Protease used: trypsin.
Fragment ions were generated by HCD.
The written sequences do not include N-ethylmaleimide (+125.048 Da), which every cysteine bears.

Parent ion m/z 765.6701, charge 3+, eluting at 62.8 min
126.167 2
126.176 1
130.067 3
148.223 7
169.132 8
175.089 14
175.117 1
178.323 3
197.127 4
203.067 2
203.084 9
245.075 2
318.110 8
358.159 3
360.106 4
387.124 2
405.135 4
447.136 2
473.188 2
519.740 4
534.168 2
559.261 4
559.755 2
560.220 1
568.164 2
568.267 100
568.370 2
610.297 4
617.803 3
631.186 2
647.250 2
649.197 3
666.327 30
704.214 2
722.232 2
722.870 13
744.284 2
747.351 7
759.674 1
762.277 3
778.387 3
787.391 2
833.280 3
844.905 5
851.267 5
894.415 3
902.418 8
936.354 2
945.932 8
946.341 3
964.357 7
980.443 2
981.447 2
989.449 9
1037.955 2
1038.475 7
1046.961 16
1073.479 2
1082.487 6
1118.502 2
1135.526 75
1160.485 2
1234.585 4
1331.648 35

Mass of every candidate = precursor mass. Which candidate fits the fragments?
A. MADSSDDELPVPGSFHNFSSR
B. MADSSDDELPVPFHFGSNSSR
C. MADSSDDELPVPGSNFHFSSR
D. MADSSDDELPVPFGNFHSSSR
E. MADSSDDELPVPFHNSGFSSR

Answer A: MADSSDDELPVPGSFHNFSSR.

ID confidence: 99%
Peak assignments: 169.132 -> internal PV-CO, 175.089 -> a2+, 175.117 -> y1+, 197.127 -> internal PV, 203.067 -> internal DS, 203.084 -> b2+, 245.075 -> internal DE, 318.110 -> b3+, 358.159 -> internal DEL, 360.106 -> internal DDE, 447.136 -> internal SDDE, 473.188 -> internal DDEL, 519.740 -> y9++, 559.261 -> y10-H2O++, 559.755 -> y10-NH3++, 568.267 -> y10++, 610.297 -> y5+, 617.803 -> y11++, 666.327 -> y12++, 704.214 -> b7-H2O+, 722.232 -> b7+, 722.870 -> y13++, 747.351 -> y6+, 759.674 -> parent-H2O+++, 778.387 -> y14-H2O++, 787.391 -> y14++, 844.905 -> y15++, 851.267 -> b8+, 894.415 -> y7+, 902.418 -> y16++, 936.354 -> a9+, 945.932 -> y17++, 946.341 -> b9-H2O+, 964.357 -> b9+, 980.443 -> y18-H2O++, 981.447 -> y8+, 989.449 -> y18++, 1037.955 -> y19-H2O++, 1038.475 -> y9+, 1046.961 -> y19++, 1073.479 -> y20-H2O++, 1082.487 -> y20++, 1118.502 -> y10-NH3+, 1135.526 -> y10+, 1160.485 -> b11+, 1234.585 -> y11+, 1331.648 -> y12+